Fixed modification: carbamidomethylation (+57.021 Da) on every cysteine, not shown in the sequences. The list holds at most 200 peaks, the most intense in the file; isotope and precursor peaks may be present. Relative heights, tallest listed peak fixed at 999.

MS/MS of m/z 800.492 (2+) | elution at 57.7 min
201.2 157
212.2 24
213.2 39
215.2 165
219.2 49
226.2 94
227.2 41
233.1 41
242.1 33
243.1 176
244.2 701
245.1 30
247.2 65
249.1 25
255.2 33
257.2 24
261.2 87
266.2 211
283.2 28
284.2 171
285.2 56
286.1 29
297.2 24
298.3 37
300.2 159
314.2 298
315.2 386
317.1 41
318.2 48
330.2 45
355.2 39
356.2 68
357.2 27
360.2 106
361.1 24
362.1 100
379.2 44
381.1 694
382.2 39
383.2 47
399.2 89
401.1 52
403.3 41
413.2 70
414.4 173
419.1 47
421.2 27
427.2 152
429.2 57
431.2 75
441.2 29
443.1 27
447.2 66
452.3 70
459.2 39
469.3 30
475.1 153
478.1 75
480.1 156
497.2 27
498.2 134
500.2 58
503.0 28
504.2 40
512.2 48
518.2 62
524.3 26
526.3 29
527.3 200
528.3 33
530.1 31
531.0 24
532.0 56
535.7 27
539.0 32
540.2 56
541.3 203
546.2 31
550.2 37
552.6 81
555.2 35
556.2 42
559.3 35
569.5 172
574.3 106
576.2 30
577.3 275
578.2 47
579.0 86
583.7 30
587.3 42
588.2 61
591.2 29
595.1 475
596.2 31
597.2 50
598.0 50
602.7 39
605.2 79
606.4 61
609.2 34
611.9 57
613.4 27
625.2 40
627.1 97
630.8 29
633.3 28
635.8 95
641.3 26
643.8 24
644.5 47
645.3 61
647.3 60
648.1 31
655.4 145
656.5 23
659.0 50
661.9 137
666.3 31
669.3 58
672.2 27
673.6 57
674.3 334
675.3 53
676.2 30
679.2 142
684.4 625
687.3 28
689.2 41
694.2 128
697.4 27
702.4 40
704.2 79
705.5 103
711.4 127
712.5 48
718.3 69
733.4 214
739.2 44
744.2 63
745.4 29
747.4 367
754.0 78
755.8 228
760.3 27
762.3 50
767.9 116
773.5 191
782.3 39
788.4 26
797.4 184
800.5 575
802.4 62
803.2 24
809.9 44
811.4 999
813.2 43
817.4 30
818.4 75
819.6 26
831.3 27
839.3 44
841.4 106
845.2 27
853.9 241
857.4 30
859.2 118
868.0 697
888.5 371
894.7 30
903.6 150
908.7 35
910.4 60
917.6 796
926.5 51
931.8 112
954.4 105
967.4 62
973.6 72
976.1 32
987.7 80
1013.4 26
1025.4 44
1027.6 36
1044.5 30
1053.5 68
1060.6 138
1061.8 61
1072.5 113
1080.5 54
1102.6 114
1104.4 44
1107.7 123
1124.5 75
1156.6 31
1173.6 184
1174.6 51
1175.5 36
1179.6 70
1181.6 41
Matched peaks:
m/z 317.1: y3+
m/z 480.1: y4+
m/z 577.3: y5+
m/z 705.5: y6+
m/z 1060.6: y9+
m/z 1173.6: y10+
m/z 243.1: b2+
m/z 314.2: b3+
m/z 427.2: b4+
m/z 540.2: b5+
m/z 669.3: b6+
m/z 300.2: y3-NH3+
m/z 1102.6: b10-H2O+
m/z 215.2: a2+
m/z 399.2: a4+
m/z 578.2: y5+ M+1
m/z 1061.8: y9+ M+1
m/z 1174.6: y10+ M+1
What it could be:
  IEALIELLKPYGIK, high
Chemical formula: C77H130N16O20 | Theoretical neutral mass: 1598.9647 Da | Intensity explained: 12% | Backbone bonds with an ion: 9 of 13 | Protein match: Acetolactate synthase small subunit (ilvH, P37252) | Protein positions: 132-145 | Organism: Bacillus subtilis | Order not shown by the fragments: I1-E2, G12-K14

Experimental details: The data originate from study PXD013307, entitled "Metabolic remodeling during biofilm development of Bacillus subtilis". Sample origin: Bacillus subtilis subsp. subtilis NCIB 3610 = ATCC 6051 = DSM 10. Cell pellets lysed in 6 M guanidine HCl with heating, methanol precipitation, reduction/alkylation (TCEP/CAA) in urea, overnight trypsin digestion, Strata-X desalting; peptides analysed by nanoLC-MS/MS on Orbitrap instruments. The sample: strain: NCIB 3610; material: pellicle biofilm cells; time: 28 h. The sample was digested using trypsin. MS/MS fragmentation: HCD. The fragment scans are low resolution (about ±0.5 m/z).